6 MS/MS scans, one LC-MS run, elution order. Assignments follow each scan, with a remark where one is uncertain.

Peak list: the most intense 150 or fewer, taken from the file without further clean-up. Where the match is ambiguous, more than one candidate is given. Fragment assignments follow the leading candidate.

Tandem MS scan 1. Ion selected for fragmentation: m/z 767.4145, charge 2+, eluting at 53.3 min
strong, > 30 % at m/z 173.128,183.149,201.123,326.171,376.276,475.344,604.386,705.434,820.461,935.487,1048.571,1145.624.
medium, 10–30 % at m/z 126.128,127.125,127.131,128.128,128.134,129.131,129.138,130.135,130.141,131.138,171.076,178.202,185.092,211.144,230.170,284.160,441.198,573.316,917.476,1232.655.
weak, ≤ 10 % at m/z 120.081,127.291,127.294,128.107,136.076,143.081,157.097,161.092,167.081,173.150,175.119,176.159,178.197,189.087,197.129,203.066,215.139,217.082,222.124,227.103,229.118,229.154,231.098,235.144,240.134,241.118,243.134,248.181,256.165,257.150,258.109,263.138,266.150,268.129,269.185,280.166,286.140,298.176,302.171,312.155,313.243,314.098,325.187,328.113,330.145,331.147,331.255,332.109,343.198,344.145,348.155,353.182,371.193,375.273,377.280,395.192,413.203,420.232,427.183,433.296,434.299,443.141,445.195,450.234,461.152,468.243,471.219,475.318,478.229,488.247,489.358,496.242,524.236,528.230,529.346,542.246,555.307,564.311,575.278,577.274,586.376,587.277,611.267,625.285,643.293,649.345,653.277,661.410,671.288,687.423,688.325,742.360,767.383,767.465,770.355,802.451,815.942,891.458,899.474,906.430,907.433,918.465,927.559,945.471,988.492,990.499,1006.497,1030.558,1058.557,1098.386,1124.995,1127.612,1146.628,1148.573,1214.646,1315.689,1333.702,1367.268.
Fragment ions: {"376.276": "y(1)", "475.344": "y(2)", "604.386": "y(3)", "705.434": "y(4)", "820.461": "y(5)", "935.487": "y(6)", "468.243": "y(6) 2+", "1048.571": "y(7)", "1145.624": "y(8)", "573.316": "y(8) 2+", "1232.655": "y(9)", "1333.702": "y(10)", "201.123": "b(2)", "302.171": "b(3)", "586.376": "y(3)-H2O", "687.423": "y(4)-H2O", "802.451": "y(5)-H2O", "917.476": "y(6)-H2O", "918.465": "y(6)-NH3", "1030.558": "y(7)-H2O", "1127.612": "y(8)-H2O", "564.311": "y(8)-H2O 2+", "1214.646": "y(9)-H2O", "1315.689": "y(10)-H2O", "284.160": "b(3)-H2O", "371.193": "b(4)-H2O", "173.128": "a(2)", "157.097": "SP-CO internal", "161.092": "TS-CO internal", "167.081": "SP-H2O internal", "171.076": "TS-H2O internal", "183.149": "PL-CO internal", "185.092": "SP internal", "189.087": "TS internal", "197.129": "LT-H2O internal", "211.144": "PL internal", "215.139": "LT internal", "217.082": "DT internal", "229.118": "LD internal", "231.098": "TE internal", "268.129": "TSP-H2O internal", "280.166": "SPL-H2O internal", "286.140": "TSP internal", "298.176": "SPL internal", "314.098": "DDT-H2O internal", "326.171": "PLD internal", "332.109": "DDT internal", "344.145": "LDD internal", "413.203": "SPLD internal", "441.198": "PLDD internal", "445.195": "LDDT internal", "461.152": "DDTE internal", "542.246": "PLDDT internal", "671.288": "PLDDTE internal", "230.170": "whole tag", "126.128": "tag reporter", "127.125": "tag reporter", "127.131": "tag reporter", "128.128": "tag reporter", "128.134": "tag reporter", "129.131": "tag reporter", "129.138": "tag reporter", "130.135": "tag reporter", "130.141": "tag reporter", "131.138": "tag reporter", "377.280": "y(1) M+1", "1146.628": "y(8) M+1"}
Potential peptides: {"SLTSPLDDTEVK(tmt)": 0.99}
Mass error: +0.5 ppm | Cleavages seen: 10 of 11 | Protein: Vesicle-associated membrane protein-associated protein B (Vapb, Q9QY76) | Protein positions: 156-167 | Neutral mass: 1532.814 Da | Order not shown by the fragments: S1-L2

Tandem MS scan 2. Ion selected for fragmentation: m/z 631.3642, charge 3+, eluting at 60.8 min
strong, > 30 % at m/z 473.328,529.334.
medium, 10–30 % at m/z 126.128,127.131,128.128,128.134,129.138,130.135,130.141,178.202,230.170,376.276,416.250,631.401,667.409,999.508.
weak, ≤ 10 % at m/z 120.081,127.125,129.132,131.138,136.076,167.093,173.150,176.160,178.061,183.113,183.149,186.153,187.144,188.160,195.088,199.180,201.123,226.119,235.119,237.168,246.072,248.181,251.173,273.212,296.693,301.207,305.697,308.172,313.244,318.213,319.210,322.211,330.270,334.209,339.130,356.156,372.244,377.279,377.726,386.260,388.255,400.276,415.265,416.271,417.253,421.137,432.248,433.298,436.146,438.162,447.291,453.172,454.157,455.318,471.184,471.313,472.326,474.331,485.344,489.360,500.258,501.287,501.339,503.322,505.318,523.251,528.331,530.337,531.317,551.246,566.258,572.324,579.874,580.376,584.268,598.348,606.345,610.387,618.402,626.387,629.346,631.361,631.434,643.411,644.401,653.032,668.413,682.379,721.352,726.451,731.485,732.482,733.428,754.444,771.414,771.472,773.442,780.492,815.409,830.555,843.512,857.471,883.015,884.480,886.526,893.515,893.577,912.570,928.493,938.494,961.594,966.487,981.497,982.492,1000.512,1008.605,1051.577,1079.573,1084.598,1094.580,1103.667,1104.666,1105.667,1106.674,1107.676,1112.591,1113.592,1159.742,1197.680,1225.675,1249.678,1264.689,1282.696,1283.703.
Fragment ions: {"376.276": "y(1)", "473.328": "y(2)", "237.168": "y(2) 2+", "610.387": "y(3)", "305.697": "y(3) 2+", "667.409": "y(4)", "334.209": "y(4) 2+", "780.492": "y(5)", "893.577": "y(6)", "447.291": "y(6) 2+", "1008.605": "y(7)", "682.379": "y(10) 2+", "416.250": "b(1)", "529.334": "b(2)", "884.480": "b(5)", "999.508": "b(6)", "1112.591": "b(7)", "1225.675": "b(8)", "1282.696": "b(9)", "455.318": "y(2)-H2O", "981.497": "b(6)-H2O", "1094.580": "b(7)-H2O", "1264.689": "b(9)-H2O", "388.255": "a(1)", "501.339": "a(2)", "1084.598": "a(7)", "1197.680": "a(8)", "631.361": "p 3+", "167.093": "GH-CO internal", "195.088": "GH internal", "235.119": "HP internal", "308.172": "LGH internal", "356.156": "P(ox)QN internal", "471.184": "P(ox)QND internal", "584.268": "P(ox)QNDL internal", "230.170": "whole tag", "126.128": "tag reporter", "127.125": "tag reporter", "127.131": "tag reporter", "128.128": "tag reporter", "128.134": "tag reporter", "129.132": "tag reporter", "129.138": "tag reporter", "130.135": "tag reporter", "130.141": "tag reporter", "131.138": "tag reporter", "377.279": "y(1) M+1", "417.253": "b(1) M+1", "474.331": "y(2) M+1", "530.337": "b(2) M+1", "668.413": "y(4) M+1", "982.492": "b(6)-H2O M+1", "1000.512": "b(6) M+1", "1113.592": "b(7) M+1", "1283.703": "b(9) M+1"}
Potential peptides: {"(tmt)-WLP(ox)QNDLLGHPK(tmt)": 0.25, "(tmt)-WIP(ox)QNDLLGHPK(tmt)": 0.25}
These differ only by I and L, which have the same mass.
Neutral mass: 1891.071 Da

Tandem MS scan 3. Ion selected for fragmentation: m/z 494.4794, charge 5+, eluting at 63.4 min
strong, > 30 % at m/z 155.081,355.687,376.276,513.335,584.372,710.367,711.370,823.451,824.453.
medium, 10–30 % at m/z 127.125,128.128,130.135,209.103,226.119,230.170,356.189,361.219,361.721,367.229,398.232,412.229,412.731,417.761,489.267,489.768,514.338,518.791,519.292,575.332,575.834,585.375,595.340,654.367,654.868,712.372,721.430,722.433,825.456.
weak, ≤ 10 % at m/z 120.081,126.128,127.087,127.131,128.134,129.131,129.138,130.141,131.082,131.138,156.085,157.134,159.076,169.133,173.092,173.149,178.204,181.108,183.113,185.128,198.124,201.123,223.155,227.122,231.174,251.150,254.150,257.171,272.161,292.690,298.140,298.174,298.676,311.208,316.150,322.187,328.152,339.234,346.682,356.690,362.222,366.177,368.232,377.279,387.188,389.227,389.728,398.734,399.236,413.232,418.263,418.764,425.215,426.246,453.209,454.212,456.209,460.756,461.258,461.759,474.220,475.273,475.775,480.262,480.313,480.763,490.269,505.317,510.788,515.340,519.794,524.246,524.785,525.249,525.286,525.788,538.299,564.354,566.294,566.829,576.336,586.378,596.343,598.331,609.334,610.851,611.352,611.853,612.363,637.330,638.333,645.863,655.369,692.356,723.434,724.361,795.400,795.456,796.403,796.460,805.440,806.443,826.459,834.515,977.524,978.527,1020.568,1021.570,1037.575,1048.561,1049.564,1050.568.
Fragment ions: {"376.276": "y(1)", "513.335": "y(2)", "257.171": "y(2) 2+", "584.372": "y(3)", "292.690": "y(3) 2+", "721.430": "y(4)", "361.219": "y(4) 2+", "834.515": "y(5)", "417.761": "y(5) 2+", "475.273": "y(6) 2+", "518.791": "y(7) 2+", "575.332": "y(8) 2+", "610.851": "y(9) 2+", "654.367": "y(10) 2+", "367.229": "b(1)", "480.313": "b(2)", "595.340": "b(3)", "298.174": "b(3) 2+", "710.367": "b(4)", "355.687": "b(4) 2+", "823.451": "b(5)", "412.229": "b(5) 2+", "460.756": "b(6) 2+", "977.524": "b(7)", "489.267": "b(7) 2+", "1048.561": "b(8)", "524.785": "b(8) 2+", "692.356": "b(4)-H2O", "346.682": "b(4)-H2O 2+", "805.440": "b(5)-H2O", "480.262": "b(7)-H2O 2+", "339.234": "a(1)", "795.456": "a(5)", "1020.568": "a(8)", "127.087": "PG-CO internal", "131.082": "SA-CO internal", "155.081": "PG internal", "157.134": "AL-CO internal", "159.076": "SA internal", "181.108": "HA-CO internal", "183.113": "LS-H2O internal", "185.128": "AL internal", "201.123": "LS internal", "209.103": "HA internal", "223.155": "LH-CO internal", "226.119": "PGA internal", "251.150": "LH internal", "254.150": "ALS-H2O internal", "272.161": "ALS internal", "298.140": "LSD-H2O internal", "316.150": "LSD internal", "322.187": "LHA internal", "366.177": "DLH internal", "387.188": "ALSD internal", "453.209": "SDLH internal", "230.170": "whole tag", "126.128": "tag reporter", "127.125": "tag reporter", "127.131": "tag reporter", "128.128": "tag reporter", "128.134": "tag reporter", "129.131": "tag reporter", "129.138": "tag reporter", "130.135": "tag reporter", "130.141": "tag reporter", "131.138": "tag reporter", "156.085": "PG internal M+1", "227.122": "PGA internal M+1", "231.174": "whole tag M+1", "298.676": "b(3) 2+ M+1", "356.189": "b(4) 2+ M+1", "356.690": "b(4) 2+ M+2", "361.721": "y(4) 2+ M+1", "362.222": "y(4) 2+ M+2", "368.232": "b(1) M+1", "377.279": "y(1) M+1", "412.731": "b(5) 2+ M+1", "413.232": "b(5) 2+ M+2", "418.263": "y(5) 2+ M+1", "418.764": "y(5) 2+ M+2", "454.212": "SDLH internal M+1", "461.258": "b(6) 2+ M+1", "461.759": "b(6) 2+ M+2", "475.775": "y(6) 2+ M+1", "480.763": "b(7)-H2O 2+ M+1", "489.768": "b(7) 2+ M+1", "490.269": "b(7) 2+ M+2", "514.338": "y(2) M+1", "515.340": "y(2) M+2", "519.292": "y(7) 2+ M+1", "519.794": "y(7) 2+ M+2", "525.286": "b(8) 2+ M+1", "525.788": "b(8) 2+ M+2", "575.834": "y(8) 2+ M+1", "576.336": "y(8) 2+ M+2", "585.375": "y(3) M+1", "586.378": "y(3) M+2", "596.343": "b(3) M+1", "611.352": "y(9) 2+ M+1", "611.853": "y(9) 2+ M+2", "654.868": "y(10) 2+ M+1", "655.369": "y(10) 2+ M+2", "711.370": "b(4) M+1", "712.372": "b(4) M+2", "722.433": "y(4) M+1", "723.434": "y(4) M+2", "796.460": "a(5) M+1", "806.443": "b(5)-H2O M+1", "824.453": "b(5) M+1", "825.456": "b(5) M+2", "826.459": "b(5) M+3", "978.527": "b(7) M+1", "1021.570": "a(8) M+1", "1049.564": "b(8) M+1", "1050.568": "b(8) M+2"}
Potential peptides: {"(tmt)-HLDDLPGALSALSDLHAHK(tmt)": 0.99}
Mass error: +0.7 ppm | Cleavages seen: 18 of 18 | Neutral mass: 2467.361 Da | Specificity: one end was not made by the enzyme | Order not shown by the fragments: none

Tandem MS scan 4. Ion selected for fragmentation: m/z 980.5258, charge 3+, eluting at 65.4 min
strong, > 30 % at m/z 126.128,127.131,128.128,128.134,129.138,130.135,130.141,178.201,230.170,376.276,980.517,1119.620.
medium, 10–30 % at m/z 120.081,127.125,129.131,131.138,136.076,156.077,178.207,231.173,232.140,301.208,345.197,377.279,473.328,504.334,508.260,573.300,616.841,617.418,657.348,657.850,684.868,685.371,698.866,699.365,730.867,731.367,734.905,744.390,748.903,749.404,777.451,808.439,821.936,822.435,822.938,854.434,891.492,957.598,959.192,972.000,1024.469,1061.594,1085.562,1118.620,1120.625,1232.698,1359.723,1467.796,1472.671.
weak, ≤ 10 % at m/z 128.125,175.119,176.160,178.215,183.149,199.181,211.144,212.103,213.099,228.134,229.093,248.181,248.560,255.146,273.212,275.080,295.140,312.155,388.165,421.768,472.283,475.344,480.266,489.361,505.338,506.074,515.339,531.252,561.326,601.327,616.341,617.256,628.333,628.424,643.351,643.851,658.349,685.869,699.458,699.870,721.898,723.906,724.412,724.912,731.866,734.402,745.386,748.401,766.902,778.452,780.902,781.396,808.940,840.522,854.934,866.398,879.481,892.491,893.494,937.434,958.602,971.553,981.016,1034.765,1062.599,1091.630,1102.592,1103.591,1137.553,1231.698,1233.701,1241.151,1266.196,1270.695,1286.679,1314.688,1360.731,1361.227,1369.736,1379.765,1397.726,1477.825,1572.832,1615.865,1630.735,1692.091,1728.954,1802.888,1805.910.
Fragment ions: {"376.276": "y(1)", "504.334": "y(2)", "617.418": "y(3)", "777.451": "y(4)", "891.492": "y(5)", "1061.594": "y(7)", "1118.620": "y(8)", "1231.698": "y(9)", "345.197": "b(1)", "508.260": "b(2)", "971.553": "b(6)", "1102.592": "b(7)", "657.348": "b(9) 2+", "730.867": "b(10) 2+", "744.390": "b(4)-NH3", "1085.562": "b(7)-NH3", "480.266": "a(2)", "228.134": "IGG internal", "388.165": "INC(cam) internal", "120.081": "imm(F)", "136.076": "imm(Y)", "230.170": "whole tag", "126.128": "tag reporter", "127.125": "tag reporter", "127.131": "tag reporter", "128.125": "tag reporter", "128.128": "tag reporter", "128.134": "tag reporter", "129.131": "tag reporter", "129.138": "tag reporter", "130.135": "tag reporter", "130.141": "tag reporter", "131.138": "tag reporter", "231.173": "whole tag M+1", "377.279": "y(1) M+1", "505.338": "y(2) M+1", "657.850": "b(9) 2+ M+1", "658.349": "b(9) 2+ M+2", "731.367": "b(10) 2+ M+1", "731.866": "b(10) 2+ M+2", "778.452": "y(4) M+1", "892.491": "y(5) M+1", "893.494": "y(5) M+2", "1062.599": "y(7) M+1", "1103.591": "b(7) M+1", "1119.620": "y(8) M+1", "1120.625": "y(8) M+2", "1232.698": "y(9) M+1", "1233.701": "y(9) M+2"}
Potential peptides: {"(tmt)-DYPRPIMPNM(ox)VFIGGINC(cam)LQK(tmt) selected as M+2": 0.99}
Cleavages seen: 14 of 20 | Neutral mass: 2938.556 Da (M+2 peak) | Order not shown by the fragments: P3-I6, P8-N9, V11-F12, G15-I16

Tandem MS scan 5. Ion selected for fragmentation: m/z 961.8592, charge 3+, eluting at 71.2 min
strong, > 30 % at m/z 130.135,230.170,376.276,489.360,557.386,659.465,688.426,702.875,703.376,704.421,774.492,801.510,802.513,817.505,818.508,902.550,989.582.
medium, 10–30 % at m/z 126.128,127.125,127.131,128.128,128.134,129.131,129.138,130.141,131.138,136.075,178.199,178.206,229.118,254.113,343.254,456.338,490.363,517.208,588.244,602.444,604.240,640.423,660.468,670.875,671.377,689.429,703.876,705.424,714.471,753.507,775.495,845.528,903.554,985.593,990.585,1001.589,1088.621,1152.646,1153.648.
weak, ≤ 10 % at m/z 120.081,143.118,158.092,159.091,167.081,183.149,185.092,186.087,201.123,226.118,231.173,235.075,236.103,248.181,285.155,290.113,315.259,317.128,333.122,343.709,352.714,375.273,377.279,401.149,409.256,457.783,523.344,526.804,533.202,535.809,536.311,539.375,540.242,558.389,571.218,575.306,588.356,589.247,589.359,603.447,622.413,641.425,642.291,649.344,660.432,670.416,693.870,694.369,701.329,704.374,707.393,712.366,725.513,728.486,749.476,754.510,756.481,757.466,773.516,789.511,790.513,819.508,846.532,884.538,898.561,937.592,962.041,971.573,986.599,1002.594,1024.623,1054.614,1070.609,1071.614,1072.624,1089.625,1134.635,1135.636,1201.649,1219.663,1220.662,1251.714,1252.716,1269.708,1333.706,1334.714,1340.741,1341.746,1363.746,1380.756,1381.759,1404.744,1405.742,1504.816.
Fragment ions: {"376.276": "y(1)", "489.360": "y(2)", "602.444": "y(3)", "659.465": "y(4)", "774.492": "y(5)", "845.528": "y(6)", "902.550": "y(7)", "989.582": "y(8)", "1152.646": "y(9)", "1251.714": "y(10)", "1380.756": "y(11)", "343.254": "b(1)", "456.338": "b(2)", "557.386": "b(3)", "688.426": "b(4)", "801.510": "b(5)", "898.561": "b(6)", "985.593": "b(7)", "1072.624": "b(8)", "1219.663": "b(9)", "1333.706": "b(10)", "1404.744": "b(11)", "757.466": "y(5)-NH3", "971.573": "y(8)-H2O", "1134.635": "y(9)-H2O", "539.375": "b(3)-H2O", "670.416": "b(4)-H2O", "1054.614": "b(8)-H2O", "1201.649": "b(9)-H2O", "1269.708": "b(10)-CH4SO", "1340.741": "b(11)-CH4SO", "315.259": "a(1)", "660.432": "a(4)", "773.516": "a(5)", "158.092": "NA-CO internal", "167.081": "PS-H2O internal", "185.092": "PS internal", "186.087": "NA internal", "201.123": "VE-CO internal", "229.118": "VE internal", "235.075": "SM(ox) internal", "285.155": "NAV internal", "333.122": "M(ox)NA internal", "533.202": "PSSM(ox)N internal", "604.240": "PSSM(ox)NA internal", "136.075": "imm(Y)", "230.170": "whole tag", "126.128": "tag reporter", "127.125": "tag reporter", "127.131": "tag reporter", "128.128": "tag reporter", "128.134": "tag reporter", "129.131": "tag reporter", "129.138": "tag reporter", "130.135": "tag reporter", "130.141": "tag reporter", "131.138": "tag reporter", "231.173": "whole tag M+1", "377.279": "y(1) M+1", "490.363": "y(2) M+1", "558.389": "b(3) M+1", "603.447": "y(3) M+1", "660.468": "y(4) M+1", "689.429": "b(4) M+1", "775.495": "y(5) M+1", "802.513": "b(5) M+1", "846.532": "y(6) M+1", "903.554": "y(7) M+1", "986.599": "b(7) M+1", "990.585": "y(8) M+1", "1135.636": "y(9)-H2O M+1", "1153.648": "y(9) M+1", "1220.662": "b(9) M+1", "1252.716": "y(10) M+1", "1334.714": "b(10) M+1", "1341.746": "b(11)-CH4SO M+1", "1381.759": "y(11) M+1", "1405.742": "b(11) M+1"}
Potential peptides: {"(tmt)-IITMLPSSM(ox)NAVEVYSGAN(deam)GILK(tmt)": 0.60, "(tmt)-IITM(ox)LPSSMNAVEVYSGAN(deam)GILK(tmt)": 0.35}
These differ only in where the modification sits.
Protein: 3-hydroxyisobutyrate dehydrogenase, mitochondrial (Hibadh, Q99L13) | Protein positions: 98-120 | Neutral mass: 2882.556 Da

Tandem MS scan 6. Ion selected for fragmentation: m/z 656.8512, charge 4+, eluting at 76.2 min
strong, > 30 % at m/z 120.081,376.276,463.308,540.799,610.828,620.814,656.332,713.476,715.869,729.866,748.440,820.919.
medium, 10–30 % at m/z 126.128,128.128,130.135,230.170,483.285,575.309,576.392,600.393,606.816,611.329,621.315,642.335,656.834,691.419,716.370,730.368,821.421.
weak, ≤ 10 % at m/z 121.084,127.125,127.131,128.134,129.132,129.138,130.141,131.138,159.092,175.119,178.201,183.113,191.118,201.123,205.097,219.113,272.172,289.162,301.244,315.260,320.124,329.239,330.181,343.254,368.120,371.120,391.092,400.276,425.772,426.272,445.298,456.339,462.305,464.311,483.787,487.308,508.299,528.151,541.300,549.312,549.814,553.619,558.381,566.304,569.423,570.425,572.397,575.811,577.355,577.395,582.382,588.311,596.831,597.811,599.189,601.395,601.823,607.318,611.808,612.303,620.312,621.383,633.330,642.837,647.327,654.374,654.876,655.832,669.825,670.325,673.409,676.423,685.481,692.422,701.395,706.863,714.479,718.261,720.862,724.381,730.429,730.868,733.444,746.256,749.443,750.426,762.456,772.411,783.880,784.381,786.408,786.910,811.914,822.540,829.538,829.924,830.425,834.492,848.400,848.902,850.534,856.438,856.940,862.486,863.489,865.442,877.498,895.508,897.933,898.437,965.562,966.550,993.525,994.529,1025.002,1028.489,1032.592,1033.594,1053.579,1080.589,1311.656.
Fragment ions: {"376.276": "y(1)", "463.308": "y(2)", "576.392": "y(3)", "691.419": "y(4)", "748.440": "y(5)", "895.508": "y(6)", "966.550": "y(7)", "1053.579": "y(8)", "329.239": "b(1)", "400.276": "b(2)", "487.308": "b(3)", "600.393": "b(4)", "713.476": "b(5)", "850.534": "b(6)", "425.772": "b(6) 2+", "965.562": "b(7)", "483.285": "b(7) 2+", "1080.589": "b(8)", "540.799": "b(8) 2+", "620.814": "b(9) 2+", "1311.656": "b(10)", "729.866": "b(11) 2+", "786.408": "b(12) 2+", "829.924": "b(13) 2+", "865.442": "b(14) 2+", "1025.002": "b(17) 2+", "445.298": "y(2)-H2O", "558.381": "y(3)-H2O", "673.409": "y(4)-H2O", "730.429": "y(5)-H2O", "877.498": "y(6)-H2O", "582.382": "b(4)-H2O", "611.808": "b(9)-H2O 2+", "647.327": "b(10)-H2O 2+", "720.862": "b(11)-H2O 2+", "820.919": "b(13)-H2O 2+", "856.438": "b(14)-H2O 2+", "301.244": "a(1)", "572.397": "a(4)", "685.481": "a(5)", "822.540": "a(6)", "183.113": "SI-H2O internal", "191.118": "AF-CO internal", "201.123": "SI internal", "205.097": "FG internal", "219.113": "AF internal", "320.124": "FGD internal", "368.120": "HDD internal", "391.092": "DDC(cam) internal", "528.151": "HDDC(cam) internal", "120.081": "imm(F)", "230.170": "whole tag", "126.128": "tag reporter", "127.125": "tag reporter", "127.131": "tag reporter", "128.128": "tag reporter", "128.134": "tag reporter", "129.132": "tag reporter", "129.138": "tag reporter", "130.135": "tag reporter", "130.141": "tag reporter", "131.138": "tag reporter", "121.084": "imm(F) M+1", "426.272": "b(6) 2+ M+1", "464.311": "y(2) M+1", "483.787": "b(7) 2+ M+1", "541.300": "b(8) 2+ M+1", "577.395": "y(3) M+1", "601.395": "b(4) M+1", "621.315": "b(9) 2+ M+1", "692.422": "y(4) M+1", "714.479": "b(5) M+1", "730.368": "b(11) 2+ M+1", "730.868": "b(11) 2+ M+2", "749.443": "y(5) M+1", "786.910": "b(12) 2+ M+1", "821.421": "b(13)-H2O 2+ M+1", "830.425": "b(13) 2+ M+1", "856.940": "b(14)-H2O 2+ M+1"}
Potential peptides: {"(tmt)-VASILHDDC(cam)AFLSAFGDLSK(tmt)": 0.99}
Mass error: +1.3 ppm | Cleavages seen: 19 of 19 | Protein: Endoplasmic reticulum resident protein 44 (Erp44, Q9D1Q6) | Protein positions: 181-200 | Neutral mass: 2623.376 Da | Order not shown by the fragments: none

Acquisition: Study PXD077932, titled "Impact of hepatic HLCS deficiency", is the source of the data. Source organism: Mus musculus. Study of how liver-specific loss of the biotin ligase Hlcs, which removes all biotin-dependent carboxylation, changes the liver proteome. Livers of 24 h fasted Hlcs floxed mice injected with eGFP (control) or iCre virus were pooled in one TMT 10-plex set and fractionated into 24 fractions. Conditions of this sample: run type: fraction series; material: liver; genotype: Hlcs floxed; time: 24 h fasted; tmt mix: eGFP-injected control and iCre-injected Hlcs liver knockout; fraction: 11. The sample was digested using trypsin. Fragment spectra were generated by HCD and measured on Orbitrap Fusion Lumos.